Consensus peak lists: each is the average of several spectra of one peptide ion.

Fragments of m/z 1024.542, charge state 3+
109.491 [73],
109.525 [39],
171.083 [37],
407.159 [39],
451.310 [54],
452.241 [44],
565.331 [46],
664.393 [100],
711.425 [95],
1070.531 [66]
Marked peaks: 451.310 [y1] | 452.241 [b1] | 565.331 [b2] | 664.393 [b3] | 711.425 [y3] | 1070.531 [b6]
Top hit: [iTRAQ8plex]-M[Oxidation]LVYQDLLTGDELLSDSFPYK[iTRAQ8plex], 90%
Modified residues: an iTRAQ 8-plex tag on the N-terminus, oxidation on M1 and an iTRAQ 8-plex tag on K21
Chemical formula: C126[13C]14H219N29[15N]2O43S
Matched intensity: 68%
Cleavages seen: 6 of 20

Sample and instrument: The analysed material came from Arabidopsis thaliana. Ions fragmented via HCD.